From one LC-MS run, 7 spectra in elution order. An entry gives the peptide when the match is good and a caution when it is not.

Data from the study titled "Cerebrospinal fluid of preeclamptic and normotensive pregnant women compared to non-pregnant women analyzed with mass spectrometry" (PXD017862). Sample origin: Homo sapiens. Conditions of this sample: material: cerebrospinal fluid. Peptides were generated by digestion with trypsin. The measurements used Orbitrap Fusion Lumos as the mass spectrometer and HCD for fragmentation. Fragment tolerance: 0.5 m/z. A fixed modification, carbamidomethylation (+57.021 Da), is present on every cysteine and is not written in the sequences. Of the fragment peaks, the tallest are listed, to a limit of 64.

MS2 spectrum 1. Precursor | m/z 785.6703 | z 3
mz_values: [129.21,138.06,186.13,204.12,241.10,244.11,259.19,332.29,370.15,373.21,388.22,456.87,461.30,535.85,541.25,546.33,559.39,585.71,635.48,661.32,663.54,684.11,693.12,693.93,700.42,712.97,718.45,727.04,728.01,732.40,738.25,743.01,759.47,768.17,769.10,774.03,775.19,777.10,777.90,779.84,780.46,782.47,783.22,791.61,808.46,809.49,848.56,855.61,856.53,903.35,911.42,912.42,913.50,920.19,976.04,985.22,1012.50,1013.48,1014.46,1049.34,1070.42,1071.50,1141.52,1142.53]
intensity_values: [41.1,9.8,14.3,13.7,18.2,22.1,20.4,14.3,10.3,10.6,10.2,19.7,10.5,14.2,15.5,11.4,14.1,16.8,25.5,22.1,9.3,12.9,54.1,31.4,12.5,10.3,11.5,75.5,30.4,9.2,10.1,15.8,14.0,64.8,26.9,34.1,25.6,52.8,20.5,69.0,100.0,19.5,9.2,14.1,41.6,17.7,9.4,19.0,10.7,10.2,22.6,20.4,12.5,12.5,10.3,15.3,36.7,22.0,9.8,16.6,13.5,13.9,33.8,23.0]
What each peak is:
727.04  y(13) 2+
779.84  prec-H2O 3+
661.32  y(5)
1013.48  y(8)
912.42  y(7)
259.19  b(2)
456.87  y(7) 2+
855.61  y(15) 2+
241.10  b(2)-H2O
743.01  y(19) 3+
535.85  y(9) 2+
791.61  y(14) 2+
1070.42  y(9)
913.50  y(7) isotope
920.19  y(16) 2+
546.33  y(4)
370.15  b(3)-H2O
903.35  b(7)
1014.46  y(8) isotope
Matches:
1) EEEEEKEPGEVGTHNDNQER, confident, 99%
From protein: SPARC-like protein 1 (SPARCL1, Q14515) | Precursor neutral mass: 2353.989 Da | Peptide ends: one end was not made by the enzyme | Stretches of unproven order: P8-V11, H14-N15, N17-R20

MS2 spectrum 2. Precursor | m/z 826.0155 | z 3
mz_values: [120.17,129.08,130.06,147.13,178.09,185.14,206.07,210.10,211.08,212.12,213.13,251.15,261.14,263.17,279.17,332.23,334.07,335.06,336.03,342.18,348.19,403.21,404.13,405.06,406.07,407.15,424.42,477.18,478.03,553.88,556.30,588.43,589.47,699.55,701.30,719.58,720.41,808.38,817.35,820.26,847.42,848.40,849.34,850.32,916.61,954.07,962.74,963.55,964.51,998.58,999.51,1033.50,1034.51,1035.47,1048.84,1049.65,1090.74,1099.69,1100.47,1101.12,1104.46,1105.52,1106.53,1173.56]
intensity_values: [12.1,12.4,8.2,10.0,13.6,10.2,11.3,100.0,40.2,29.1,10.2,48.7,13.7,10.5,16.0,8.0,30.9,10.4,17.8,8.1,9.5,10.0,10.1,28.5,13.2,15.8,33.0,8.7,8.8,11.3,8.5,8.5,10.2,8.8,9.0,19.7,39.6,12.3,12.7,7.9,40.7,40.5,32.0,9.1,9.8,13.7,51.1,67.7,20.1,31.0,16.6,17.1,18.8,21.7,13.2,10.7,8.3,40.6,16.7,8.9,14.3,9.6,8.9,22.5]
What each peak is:
962.74  y(16) 2+
251.15  a(2)
1099.69  y(19) 2+
998.58  y(17) 2+
279.17  b(2)
261.14  y(2)
954.07  y(16)-H2O 2+
1048.84  y(18) 2+
129.08  y(1)-H2O
120.17  imm F
147.13  y(1)
348.19  y(3)
477.18  y(4)
820.26  prec-H2O 3+
Matches:
1) MFTTAPDQ[+0.9840]VDKEDEDFQ[+0.9840]ESNK, leaning, 65%
2) something unlisted, doubtful, 35%
Precursor neutral mass: 2475.025 Da

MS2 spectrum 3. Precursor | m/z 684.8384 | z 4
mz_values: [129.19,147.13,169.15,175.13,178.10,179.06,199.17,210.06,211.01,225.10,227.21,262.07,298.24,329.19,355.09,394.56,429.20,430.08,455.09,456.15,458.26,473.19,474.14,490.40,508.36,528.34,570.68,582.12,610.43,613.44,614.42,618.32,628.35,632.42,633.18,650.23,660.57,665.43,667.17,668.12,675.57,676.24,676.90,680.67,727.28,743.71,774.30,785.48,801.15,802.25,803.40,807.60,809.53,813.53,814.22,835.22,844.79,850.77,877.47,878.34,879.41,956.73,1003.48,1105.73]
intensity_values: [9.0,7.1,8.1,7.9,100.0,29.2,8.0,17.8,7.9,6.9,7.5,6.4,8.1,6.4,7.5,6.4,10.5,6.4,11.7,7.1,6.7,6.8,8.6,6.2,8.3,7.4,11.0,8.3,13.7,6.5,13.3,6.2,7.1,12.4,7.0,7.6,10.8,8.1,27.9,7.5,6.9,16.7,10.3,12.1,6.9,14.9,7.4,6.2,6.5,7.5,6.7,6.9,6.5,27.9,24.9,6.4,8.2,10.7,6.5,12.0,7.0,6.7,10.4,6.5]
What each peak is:
813.53  y(22) 3+
676.24  y(6)
743.71  y(20) 3+
878.34  y(8)
508.36  b(5) or y(9) 2+
844.79  y(15) 2+
665.43  b(13)-H2O 2+
298.24  b(3)
169.15  b(2)
175.13  y(1)
774.30  y(7)-NH3
879.41  y(8) isotope
956.73  y(17) 2+
801.15  y(14) 2+
Matches:
1) APEPISTQSHSVLILFHSDNSGENR picked at isotope +1, tentative, 45%
2) APEPISTQ[+0.9840]SHSVLILFHSDNSGENR, doubtful, 25%
3) something unlisted, doubtful, 30%
Deamidation and a 13C precursor both add about 1 Da.
Precursor neutral mass: 2735.324 Da (M+1 peak)

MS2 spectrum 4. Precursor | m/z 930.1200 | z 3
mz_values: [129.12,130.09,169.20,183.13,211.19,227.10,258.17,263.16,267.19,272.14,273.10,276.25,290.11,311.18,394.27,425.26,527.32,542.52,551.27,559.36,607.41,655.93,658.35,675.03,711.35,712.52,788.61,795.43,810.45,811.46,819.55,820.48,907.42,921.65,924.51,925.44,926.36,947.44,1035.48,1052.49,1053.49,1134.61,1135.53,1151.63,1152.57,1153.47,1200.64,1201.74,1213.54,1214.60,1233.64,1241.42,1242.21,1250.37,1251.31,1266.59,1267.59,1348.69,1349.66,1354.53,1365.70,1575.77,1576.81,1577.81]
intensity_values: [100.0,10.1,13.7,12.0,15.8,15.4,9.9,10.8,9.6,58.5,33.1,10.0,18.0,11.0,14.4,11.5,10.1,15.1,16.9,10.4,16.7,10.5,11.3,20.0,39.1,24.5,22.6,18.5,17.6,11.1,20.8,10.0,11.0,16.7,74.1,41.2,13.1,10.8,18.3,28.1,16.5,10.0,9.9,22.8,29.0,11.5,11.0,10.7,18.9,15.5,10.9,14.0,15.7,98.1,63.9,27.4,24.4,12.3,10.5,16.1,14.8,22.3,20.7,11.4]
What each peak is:
129.12  y(1)-H2O
1250.37  y(21) 2+
272.14  b(2)-NH3
711.35  y(5)
1152.57  y(19) 2+
1052.49  y(8)
1266.59  y(10)
1267.59  y(10) isotope
1151.63  y(9)
788.61  y(13) 2+
1575.77  y(13)
819.55  b(14) 2+
1576.81  y(13) isotope
1213.54  b(10)
1035.48  y(8)-NH3 or y(17)-H2O 2+
810.45  y(6)
551.27  y(4)
921.65  y(15) 2+
607.41  b(10) 2+
1053.49  y(8) isotope
1214.60  b(10) isotope
1365.70  y(11)
811.46  y(6) isotope
907.42  y(7)-NH3
947.44  b(8)
655.93  b(11) 2+
276.25  y(2)
1134.61  y(9)-NH3
258.17  y(2)-H2O
Matches:
1) CKPVN[+0.9840]TFVHEPLVDVQNVCFQEK, leaning, 75%
2) something unlisted, doubtful, 25%
Precursor neutral mass: 2787.338 Da

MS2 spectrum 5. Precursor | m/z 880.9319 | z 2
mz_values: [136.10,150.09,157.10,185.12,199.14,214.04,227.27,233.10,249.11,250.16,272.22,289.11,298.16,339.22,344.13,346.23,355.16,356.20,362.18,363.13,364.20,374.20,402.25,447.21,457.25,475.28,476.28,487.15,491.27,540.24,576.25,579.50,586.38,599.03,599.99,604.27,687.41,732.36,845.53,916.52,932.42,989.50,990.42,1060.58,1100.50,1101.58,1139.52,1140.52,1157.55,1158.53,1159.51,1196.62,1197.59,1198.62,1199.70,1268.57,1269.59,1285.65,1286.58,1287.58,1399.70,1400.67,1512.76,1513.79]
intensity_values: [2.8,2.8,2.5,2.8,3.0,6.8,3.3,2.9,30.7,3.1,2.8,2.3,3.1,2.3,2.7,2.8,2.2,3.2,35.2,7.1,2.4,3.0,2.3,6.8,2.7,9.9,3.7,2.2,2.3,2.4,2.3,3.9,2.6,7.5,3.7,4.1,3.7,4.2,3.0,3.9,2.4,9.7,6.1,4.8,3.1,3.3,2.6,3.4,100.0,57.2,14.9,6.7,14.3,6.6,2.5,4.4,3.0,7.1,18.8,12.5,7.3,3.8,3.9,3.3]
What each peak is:
1157.55  y(11)
1158.53  y(11) isotope
362.18  b(3)
249.11  b(2)
1286.58  y(12)
1287.58  y(12) isotope
475.28  b(4)
989.50  y(9)
1399.70  y(13)
363.13  b(3) isotope
447.21  a(4)
990.42  y(9) isotope
1060.58  y(10)
1268.57  y(12)-H2O
732.36  y(6)
604.27  b(5)
916.52  b(9)
1512.76  y(14)
1400.67  y(13) isotope
476.28  b(4) isotope
1140.52  y(11)-NH3
1513.79  y(14) isotope
845.53  y(7)
136.10  imm Y
344.13  b(3)-H2O
457.25  b(4)-H2O
1139.52  y(11)-H2O
586.38  b(5)-H2O
157.10  y(1)-H2O
932.42  y(8)
576.25  a(5)
Matches:
1) TM[+15.9949]LLQ[+0.9840]PAGSLGSYSYR, confident, 99%
From protein: Prostaglandin-H2 D-isomerase (PTGDS, P41222) | Precursor neutral mass: 1759.849 Da | Stretches of unproven order: T1-M2, G11-R16

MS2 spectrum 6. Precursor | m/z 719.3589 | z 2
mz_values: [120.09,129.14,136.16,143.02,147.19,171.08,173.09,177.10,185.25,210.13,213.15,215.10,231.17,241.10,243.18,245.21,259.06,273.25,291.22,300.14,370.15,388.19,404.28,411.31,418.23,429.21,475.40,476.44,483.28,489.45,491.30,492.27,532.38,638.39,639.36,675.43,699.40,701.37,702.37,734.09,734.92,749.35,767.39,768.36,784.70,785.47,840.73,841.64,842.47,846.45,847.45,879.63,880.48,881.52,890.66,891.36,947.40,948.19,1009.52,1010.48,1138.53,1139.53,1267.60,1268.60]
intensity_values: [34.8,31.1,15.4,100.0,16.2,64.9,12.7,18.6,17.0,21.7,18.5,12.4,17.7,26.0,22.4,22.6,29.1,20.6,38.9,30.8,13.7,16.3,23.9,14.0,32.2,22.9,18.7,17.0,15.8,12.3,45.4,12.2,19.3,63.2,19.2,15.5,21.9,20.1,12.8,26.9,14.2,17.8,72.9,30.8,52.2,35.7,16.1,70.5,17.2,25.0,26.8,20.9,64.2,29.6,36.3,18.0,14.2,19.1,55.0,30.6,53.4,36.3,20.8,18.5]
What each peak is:
143.02  a(2)
767.39  y(7)
171.08  b(2)
880.48  y(8)
638.39  y(6)
1009.52  y(9)
1138.53  y(10)
491.30  y(5)
291.22  y(3)
1139.53  y(10) isotope
120.09  imm F
129.14  y(1)-H2O
768.36  y(7) isotope
300.14  b(3)
1010.48  y(9) isotope
881.52  y(8) isotope
404.28  y(4)
429.21  b(4)
1267.60  y(11)
273.25  y(3)-H2O
639.36  y(6) isotope
1268.60  y(11) isotope
749.35  y(7)-H2O
147.19  y(1)
947.40  b(8)
411.31  b(4)-H2O
492.27  y(5) isotope
Matches:
1) GLEEELQ[+0.9840]FSLGSK, confident, 98%
Precursor neutral mass: 1436.703 Da | Stretches of unproven order: G1-L2, G11-S12

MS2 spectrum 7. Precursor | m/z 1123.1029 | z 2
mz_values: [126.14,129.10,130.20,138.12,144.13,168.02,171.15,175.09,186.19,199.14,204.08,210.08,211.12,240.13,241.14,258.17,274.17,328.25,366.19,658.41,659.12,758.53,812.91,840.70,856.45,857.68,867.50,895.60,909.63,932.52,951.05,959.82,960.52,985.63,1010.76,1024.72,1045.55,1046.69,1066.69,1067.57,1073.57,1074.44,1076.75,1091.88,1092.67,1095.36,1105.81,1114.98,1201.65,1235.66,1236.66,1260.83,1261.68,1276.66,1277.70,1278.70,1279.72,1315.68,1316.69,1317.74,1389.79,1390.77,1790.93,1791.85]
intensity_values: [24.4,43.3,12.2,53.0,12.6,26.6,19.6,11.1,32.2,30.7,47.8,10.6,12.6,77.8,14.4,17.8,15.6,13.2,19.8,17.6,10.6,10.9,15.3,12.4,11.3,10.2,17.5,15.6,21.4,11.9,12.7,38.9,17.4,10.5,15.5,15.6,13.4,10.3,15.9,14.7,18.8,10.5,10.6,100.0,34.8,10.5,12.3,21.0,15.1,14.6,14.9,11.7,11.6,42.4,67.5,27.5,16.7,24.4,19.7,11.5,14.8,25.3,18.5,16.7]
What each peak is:
1276.66  y(11)
959.82  y(17) 2+
199.14  b(2)
171.15  a(2)
1073.57  y(19) 2+
1066.69  b(10) or y(9)
895.60  y(16) 2+
1236.66  b(12)
1389.79  y(12)
328.25  b(3)
856.45  b(8)
175.09  y(1)
Matches:
1) VVEKPSTDLPLGTTFWLGQ[+0.9840]R, tentative, 60%
2) something unlisted, tentative, 40%
Precursor neutral mass: 2244.191 Da